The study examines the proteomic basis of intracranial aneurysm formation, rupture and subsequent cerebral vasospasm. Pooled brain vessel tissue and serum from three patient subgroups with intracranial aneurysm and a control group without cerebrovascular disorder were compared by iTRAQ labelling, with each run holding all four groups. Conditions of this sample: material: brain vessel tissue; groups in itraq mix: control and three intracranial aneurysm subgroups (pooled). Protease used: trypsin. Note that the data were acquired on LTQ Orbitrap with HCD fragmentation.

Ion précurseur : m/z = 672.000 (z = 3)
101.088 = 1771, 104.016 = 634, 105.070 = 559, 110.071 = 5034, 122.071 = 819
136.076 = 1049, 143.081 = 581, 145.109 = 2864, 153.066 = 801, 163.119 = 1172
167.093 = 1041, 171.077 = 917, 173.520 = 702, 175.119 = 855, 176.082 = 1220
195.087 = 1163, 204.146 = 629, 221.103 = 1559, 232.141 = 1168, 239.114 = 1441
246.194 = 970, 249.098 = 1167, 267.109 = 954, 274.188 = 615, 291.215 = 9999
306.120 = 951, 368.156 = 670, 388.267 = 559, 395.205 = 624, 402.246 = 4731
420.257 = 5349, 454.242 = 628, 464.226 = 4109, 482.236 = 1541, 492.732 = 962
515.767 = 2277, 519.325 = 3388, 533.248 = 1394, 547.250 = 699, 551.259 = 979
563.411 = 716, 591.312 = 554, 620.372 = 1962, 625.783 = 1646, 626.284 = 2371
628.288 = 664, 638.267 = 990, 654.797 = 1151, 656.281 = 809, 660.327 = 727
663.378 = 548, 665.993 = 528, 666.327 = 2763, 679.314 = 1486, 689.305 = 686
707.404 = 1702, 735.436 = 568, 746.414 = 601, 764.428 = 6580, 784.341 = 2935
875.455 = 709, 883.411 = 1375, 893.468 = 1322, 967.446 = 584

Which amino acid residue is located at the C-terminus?
It is lysine (K).

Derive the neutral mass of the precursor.
2012.978 Da, the result of (m/z minus 1.00728) times 3.

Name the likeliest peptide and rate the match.
[iTRAQ4plex]-SYSC[Propionamide]QVTHEGSTVEK[iTRAQ4plex]
Confidence: probable

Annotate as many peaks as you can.
- immonium H, 110.071
- immonium Y, 136.076
- intact tag, 145.109
- a1, 204.146
- int. TH-H2O, 221.103
- b1, 232.141
- int. TH, 239.114
- int. HE-H2O, 249.098
- int. HE, 267.109
- y1-NH3, 274.188
- y1, 291.215
- int. THE, 368.156
- b2, 395.205
- y2-H2O, 402.246
- y2, 420.257
- a3, 454.242
- b3-H2O, 464.226
- b3, 482.236
- y8++, 515.767
- y3, 519.325
- y4, 620.372
- b9++, 625.783
- b9++ M+1, 626.284
- a4, 628.288
- b4-H2O, 638.267
- b4, 656.281
- parent-H2O+++, 665.993
- parent-NH3+++, 666.327
- y5, 707.404
- y6-H2O, 746.414
- y6, 764.428
- b5, 784.341
- y7-H2O, 875.455
- b6, 883.411
- y7, 893.468

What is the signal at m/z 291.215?
The signal at m/z 291.215 corresponds to y1, namely the last residue (K), charge 1+.

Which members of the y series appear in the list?
y1, y2, y3, y4, y5, y6, y7 and y8.